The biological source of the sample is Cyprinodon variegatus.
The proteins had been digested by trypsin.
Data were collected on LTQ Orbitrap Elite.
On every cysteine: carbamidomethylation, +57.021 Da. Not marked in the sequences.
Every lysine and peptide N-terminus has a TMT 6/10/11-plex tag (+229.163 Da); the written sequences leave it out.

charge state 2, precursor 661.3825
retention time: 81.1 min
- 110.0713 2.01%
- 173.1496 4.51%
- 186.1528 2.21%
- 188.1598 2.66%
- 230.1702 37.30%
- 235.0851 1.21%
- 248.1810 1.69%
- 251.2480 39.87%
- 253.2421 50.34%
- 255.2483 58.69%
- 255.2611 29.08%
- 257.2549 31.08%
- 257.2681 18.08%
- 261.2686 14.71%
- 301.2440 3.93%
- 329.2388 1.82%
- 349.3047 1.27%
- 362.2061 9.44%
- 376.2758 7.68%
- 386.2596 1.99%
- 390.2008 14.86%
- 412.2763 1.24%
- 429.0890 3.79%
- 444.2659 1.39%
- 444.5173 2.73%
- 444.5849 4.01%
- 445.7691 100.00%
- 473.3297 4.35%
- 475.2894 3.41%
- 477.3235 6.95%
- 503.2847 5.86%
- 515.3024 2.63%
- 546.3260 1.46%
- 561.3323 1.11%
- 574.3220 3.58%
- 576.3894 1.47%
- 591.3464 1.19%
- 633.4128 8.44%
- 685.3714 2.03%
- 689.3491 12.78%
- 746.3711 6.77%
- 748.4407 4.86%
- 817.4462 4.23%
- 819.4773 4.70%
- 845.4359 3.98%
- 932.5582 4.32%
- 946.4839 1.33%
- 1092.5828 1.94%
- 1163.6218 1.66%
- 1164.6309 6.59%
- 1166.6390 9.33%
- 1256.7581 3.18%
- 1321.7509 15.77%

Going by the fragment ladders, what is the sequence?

The neutral mass is 1320.750 Da for the 2+ precursor at m/z 661.3825.

With water plus a proton (19.018) as the starting point, the y ladder from the C-terminus reads:
y1 376.2758: +357.2580 = K(+229.16)
y2 477.3235: +101.0477 = T
y3 576.3894: +99.0659 = V
y4 633.4128: +57.0234 = G
y5 748.4407: +115.0279 = D
y6 819.4773: +71.0366 = A
y7 932.5582: +113.0809 = L/I
Gap from the last y ion to MH+: 389.20 = C(+57.02) with the terminal +229.16

Series: b; read from: N-terminus; start: a proton (1.007):
b1 390.2008: +389.1935 = C(+57.02) with the terminal +229.16
b2 503.2847: +113.0839 = L/I
b3 574.3220: +71.0373 = A
b4 689.3491: +115.0271 = D
b5 746.3711: +57.0220 = G
b6 845.4359: +99.0648 = V
b7 946.4839: +101.0480 = T
The gap from the last b ion to the whole peptide (MH+, less water) is 357.26, which corresponds to K(+229.16)

So the match is CLADGVTK, and its mass works out to 1320.748 Da. The masses do not tell L from I, so that choice is not read from the ladders.

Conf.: confident
Ion assignments: 230.1702 tag ion, 1321.7509 p, 390.2008 b1, 689.3491 b4, 362.2061 a1, 633.4128 y4, 376.2758 y1, 477.3235 y2, 746.3711 b5, 503.2847 b2, 748.4407 y5, 819.4773 y6, 932.5582 y7, 817.4462 a6, 845.4359 b6, 574.3220 b3, 475.2894 a2, 576.3894 y3, 546.3260 a3, 946.4839 b7